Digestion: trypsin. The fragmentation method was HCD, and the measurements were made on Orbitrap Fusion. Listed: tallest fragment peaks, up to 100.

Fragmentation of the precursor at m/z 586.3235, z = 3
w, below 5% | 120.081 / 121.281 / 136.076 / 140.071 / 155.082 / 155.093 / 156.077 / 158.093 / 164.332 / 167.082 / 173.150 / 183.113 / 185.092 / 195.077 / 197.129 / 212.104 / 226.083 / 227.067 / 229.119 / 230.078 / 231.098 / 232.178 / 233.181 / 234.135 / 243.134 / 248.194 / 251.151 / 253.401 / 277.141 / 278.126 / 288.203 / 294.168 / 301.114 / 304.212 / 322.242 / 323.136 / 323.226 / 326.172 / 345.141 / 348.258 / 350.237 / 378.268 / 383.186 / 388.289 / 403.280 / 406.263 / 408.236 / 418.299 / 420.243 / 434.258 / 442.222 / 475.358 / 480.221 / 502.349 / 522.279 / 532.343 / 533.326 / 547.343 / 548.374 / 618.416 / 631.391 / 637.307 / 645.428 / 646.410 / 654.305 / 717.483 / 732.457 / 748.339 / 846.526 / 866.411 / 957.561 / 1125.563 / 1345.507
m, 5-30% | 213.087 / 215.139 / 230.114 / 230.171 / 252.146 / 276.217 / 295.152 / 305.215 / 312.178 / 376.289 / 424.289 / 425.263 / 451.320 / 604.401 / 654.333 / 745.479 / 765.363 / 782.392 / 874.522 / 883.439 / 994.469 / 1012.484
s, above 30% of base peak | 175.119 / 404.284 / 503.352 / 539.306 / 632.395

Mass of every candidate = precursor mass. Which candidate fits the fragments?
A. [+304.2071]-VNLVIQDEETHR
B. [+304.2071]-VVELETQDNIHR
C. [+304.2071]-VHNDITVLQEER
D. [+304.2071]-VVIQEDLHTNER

Best fit: B
Matched b and y ions per candidate: 3 for A, 15 for B, 2 for C and 3 for D.

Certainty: 99%
Identified fragments:
158.093	y1-NH3+
175.119	y1+
212.104	internal-TQ-H2O
213.087	internal-ET-H2O
215.139	internal-EL-CO
229.119	internal-VE
230.078	internal-DN
230.114	internal-TQ
231.098	internal-ET
243.134	internal-EL
251.151	internal-IH
294.168	y2-H2O+
295.152	y2-NH3+
305.215	whole tag
312.178	y2+
345.141	internal-TQD
376.289	a1+
383.186	y6-NH3++
404.284	b1+
408.236	y3-NH3+
425.263	y3+
442.222	y7++
475.358	a2+
480.221	internal-DNIH
503.352	b2+
522.279	y4-NH3+
539.306	y4+
604.401	a3+
632.395	b3+
637.307	y5-NH3+
654.333	y5+
717.483	a4+
745.479	b4+
765.363	y6-NH3+
782.392	y6+
846.526	a5+
866.411	y7-NH3+
874.522	b5+
883.439	y7+
957.561	b6-H2O+
994.469	y8-H2O+
1012.484	y8+
1125.563	y9+